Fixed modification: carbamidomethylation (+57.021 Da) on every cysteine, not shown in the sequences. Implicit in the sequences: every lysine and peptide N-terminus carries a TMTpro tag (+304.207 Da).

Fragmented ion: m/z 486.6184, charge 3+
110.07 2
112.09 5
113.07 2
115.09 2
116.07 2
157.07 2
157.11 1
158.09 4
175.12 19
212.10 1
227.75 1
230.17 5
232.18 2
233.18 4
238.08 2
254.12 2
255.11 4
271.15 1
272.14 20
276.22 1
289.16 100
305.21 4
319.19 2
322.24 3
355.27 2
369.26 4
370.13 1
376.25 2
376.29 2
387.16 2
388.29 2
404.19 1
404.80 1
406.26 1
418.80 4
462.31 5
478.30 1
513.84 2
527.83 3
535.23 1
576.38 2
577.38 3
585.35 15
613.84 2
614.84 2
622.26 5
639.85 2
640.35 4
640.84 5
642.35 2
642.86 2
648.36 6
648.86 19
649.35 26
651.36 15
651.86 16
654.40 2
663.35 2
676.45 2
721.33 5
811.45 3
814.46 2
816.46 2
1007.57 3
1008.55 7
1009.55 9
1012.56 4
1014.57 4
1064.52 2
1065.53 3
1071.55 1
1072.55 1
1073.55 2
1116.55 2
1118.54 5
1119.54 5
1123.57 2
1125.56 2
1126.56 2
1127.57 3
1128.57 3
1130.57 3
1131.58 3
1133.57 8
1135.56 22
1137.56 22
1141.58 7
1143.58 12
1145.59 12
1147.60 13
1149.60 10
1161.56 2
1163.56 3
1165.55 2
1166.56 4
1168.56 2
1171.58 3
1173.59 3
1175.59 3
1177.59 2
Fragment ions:
175.12  y1
289.16  y2
404.19  y3
535.23  y4
622.26  y5
721.33  y6
369.26  b1++
418.80  b2++
462.31  b3++
527.83  b4++
585.35  b5++
157.11  y1-H2O
158.09  y1-NH3
271.15  y2-H2O
272.14  y2-NH3
387.16  y3-NH3
112.09  immonium R-NH3
305.21  tag ion
Interpretation: KVSMDNR - firm
Mods: only the fixed ones | Elemental formula: C49[13C]14H110N14[15N]4O18S | Calculated monoisotopic mass: 1456.8317 Da | Precursor mass error: +1.1 ppm | Explained intensity: 35% | Cleavages seen: 6 of 6 | Residues the ladder does not order: none

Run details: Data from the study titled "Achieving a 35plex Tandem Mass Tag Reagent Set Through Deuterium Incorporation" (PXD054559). Sample from Homo sapiens. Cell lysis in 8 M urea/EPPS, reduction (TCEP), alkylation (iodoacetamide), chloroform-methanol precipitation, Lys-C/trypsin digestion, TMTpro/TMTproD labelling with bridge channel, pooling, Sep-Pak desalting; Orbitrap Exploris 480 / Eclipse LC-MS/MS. Recorded for this sample: material: cells. Cleaved with trypsin. Fragmentation = HCD.